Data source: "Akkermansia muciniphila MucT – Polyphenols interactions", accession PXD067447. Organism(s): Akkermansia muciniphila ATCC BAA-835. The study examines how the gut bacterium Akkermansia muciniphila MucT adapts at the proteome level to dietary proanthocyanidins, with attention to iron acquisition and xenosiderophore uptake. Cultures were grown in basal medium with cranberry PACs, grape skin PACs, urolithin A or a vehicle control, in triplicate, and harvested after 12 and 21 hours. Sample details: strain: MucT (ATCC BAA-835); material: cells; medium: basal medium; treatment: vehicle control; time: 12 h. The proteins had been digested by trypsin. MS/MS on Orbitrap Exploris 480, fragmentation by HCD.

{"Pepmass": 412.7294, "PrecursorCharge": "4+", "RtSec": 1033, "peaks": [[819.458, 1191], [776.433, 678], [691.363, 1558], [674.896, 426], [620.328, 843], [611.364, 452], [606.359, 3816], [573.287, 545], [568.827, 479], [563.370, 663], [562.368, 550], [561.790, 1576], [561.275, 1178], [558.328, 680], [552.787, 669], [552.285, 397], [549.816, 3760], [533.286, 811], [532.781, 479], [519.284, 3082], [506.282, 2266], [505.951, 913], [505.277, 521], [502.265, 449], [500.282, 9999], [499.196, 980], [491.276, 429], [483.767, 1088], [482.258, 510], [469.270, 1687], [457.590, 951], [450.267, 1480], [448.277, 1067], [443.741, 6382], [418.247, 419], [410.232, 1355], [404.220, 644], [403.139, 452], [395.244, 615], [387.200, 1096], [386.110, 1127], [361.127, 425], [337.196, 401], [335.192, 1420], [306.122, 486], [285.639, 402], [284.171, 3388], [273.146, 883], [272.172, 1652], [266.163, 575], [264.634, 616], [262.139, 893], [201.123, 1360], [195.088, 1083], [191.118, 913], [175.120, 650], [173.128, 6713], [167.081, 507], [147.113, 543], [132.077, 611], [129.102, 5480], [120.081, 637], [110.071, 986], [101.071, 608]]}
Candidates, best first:
#1 NQGHLVLIRDETPR, 0.99
Calculated monoisotopic mass: 1646.8853 Da | Intensity explained: 37% | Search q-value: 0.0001 | Protein match: histidine kinase (Amuc_0311, B2UMU7) | Protein's organism: Akkermansia muciniphila
Ions assigned: 101.071 = immonium Q, 110.071 = immonium H, 175.120 = y1, 272.172 = y2, 387.200 = y6^2, 443.741 = y7^2, 450.267 = y11^3, 469.270 = y12^3, 491.276 = y8-H2O^2, 500.282 = y8^2, 502.265 = y4, 549.816 = y9^2, 606.359 = y10^2, 674.896 = y11^2